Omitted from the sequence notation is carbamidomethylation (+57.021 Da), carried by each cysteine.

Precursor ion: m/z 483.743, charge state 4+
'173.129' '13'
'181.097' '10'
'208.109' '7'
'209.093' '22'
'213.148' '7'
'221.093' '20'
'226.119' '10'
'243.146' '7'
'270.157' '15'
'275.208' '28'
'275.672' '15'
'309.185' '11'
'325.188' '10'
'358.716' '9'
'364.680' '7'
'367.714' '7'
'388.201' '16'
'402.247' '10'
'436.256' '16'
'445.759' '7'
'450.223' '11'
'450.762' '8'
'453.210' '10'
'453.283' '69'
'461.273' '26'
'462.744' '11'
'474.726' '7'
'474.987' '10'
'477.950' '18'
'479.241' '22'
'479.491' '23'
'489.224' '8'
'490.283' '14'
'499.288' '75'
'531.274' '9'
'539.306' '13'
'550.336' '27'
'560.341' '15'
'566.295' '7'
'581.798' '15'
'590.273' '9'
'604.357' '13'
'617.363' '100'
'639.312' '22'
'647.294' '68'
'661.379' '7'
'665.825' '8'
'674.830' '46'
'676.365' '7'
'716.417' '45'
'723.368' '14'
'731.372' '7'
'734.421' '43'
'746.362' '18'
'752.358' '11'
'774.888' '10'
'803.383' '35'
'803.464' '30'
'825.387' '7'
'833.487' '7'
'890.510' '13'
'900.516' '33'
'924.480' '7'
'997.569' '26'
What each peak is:
y3 +QVR	402.247
y4 +H	539.306
y4(2+)	270.157
y5 +H	676.365
y7 +TF	924.480
y7(2+)	462.744
y8(2+) +H	531.274
y9(2+) +T	581.798
y9(3+)	388.201
y10(2+) +D	639.312
y11(2+) +A	674.830
y11(3+)	450.223
y12(2+) +L	731.372
y13(2+) +S	774.888
b2 +QP	226.119
y11-H2O(2+)	665.825
b2-H2O	208.109
b2-NH3	209.093
b5-H2O	453.210
b6-H2O	566.295
b8-H2O	752.358
precursor-H2O(4+)	479.241
precursor-NH3(4+)	479.491
Best candidate: QPGTSLADTHTFHHQVR
Match confidence: almost certain, 99%
Mods: none
Monoisotopic mass: 1930.9398 Da
Intensity explained: 26%
Order not fixed by the main ion series: Q1-P2, G3-T4, T11-F12, Q15-R17
Probable second peptide in the scan: KNPLPPSVGVADKK, 3+, precursor 483.95. Ions: b2 243.146, y2 275.208, b4 453.283, y4 461.273, b5 550.336, y5 560.341, y6 617.363, b7 734.421, y8 803.464, b8 833.487, b9 890.510, y9 900.516, y10 997.569

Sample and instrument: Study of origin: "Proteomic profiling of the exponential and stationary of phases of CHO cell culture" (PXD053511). Source organism: Cricetulus griseus. Conditions of this sample: strain: CHO-K1GS (non-antibody producing); material: cell pellet; medium: CD FortiCHO with 4 mM L-glutamine; treatment: cycloheximide before harvest; dose: 100 µg/ml for 5 min; time: 96 h (exponential phase). Peptides were produced with trypsin as the protease. Acquisition: HCD on Orbitrap Eclipse.